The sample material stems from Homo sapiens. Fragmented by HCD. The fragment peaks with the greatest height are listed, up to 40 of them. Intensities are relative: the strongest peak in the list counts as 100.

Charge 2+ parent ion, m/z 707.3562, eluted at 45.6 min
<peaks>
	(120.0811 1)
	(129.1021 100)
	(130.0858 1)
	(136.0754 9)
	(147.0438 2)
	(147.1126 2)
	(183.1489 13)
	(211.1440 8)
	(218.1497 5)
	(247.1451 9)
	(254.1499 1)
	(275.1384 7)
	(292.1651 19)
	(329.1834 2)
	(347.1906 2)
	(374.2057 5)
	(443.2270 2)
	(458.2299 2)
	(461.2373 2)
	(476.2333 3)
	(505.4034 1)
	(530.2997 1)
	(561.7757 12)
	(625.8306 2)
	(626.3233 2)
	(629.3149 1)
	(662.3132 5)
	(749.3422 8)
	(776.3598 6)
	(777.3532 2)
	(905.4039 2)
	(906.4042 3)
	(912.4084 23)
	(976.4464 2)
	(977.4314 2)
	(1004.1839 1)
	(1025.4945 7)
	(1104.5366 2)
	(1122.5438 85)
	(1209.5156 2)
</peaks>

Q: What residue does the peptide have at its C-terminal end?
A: Lysine [K].

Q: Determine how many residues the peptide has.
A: It has 11 residues.

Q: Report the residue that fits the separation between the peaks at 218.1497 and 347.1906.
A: The interval measures 129.0409 and matches glutamate (E), residue mass 129.0426.

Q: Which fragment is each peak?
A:
mz,ion
147.1126,y1 +K
218.1497,y2 +A
347.1906,y3 +E
476.2333,y4 +E
662.3132,y5 +W
749.3422,y6 +S
912.4084,y7 +Y
1025.4945,y8 +L
1122.5438,y9 +P
561.7757,y9²⁺
292.1651,b2 +YK
129.1021,y1-H2O
130.0858,y1-NH3
329.1834,y3-H2O
1104.5366,y9-H2O
275.1384,b2-NH3
183.1489,internal PL-CO
211.1440,internal PL
374.2057,internal PLY
461.2373,internal PLYS
776.3598,internal PLYSWE
136.0754,imm Y

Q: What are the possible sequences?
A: YKPLYSWEEAK, 99%

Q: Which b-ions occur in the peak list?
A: b2.

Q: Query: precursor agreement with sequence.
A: Error +0.2 ppm vs. calculated m/z 707.3561.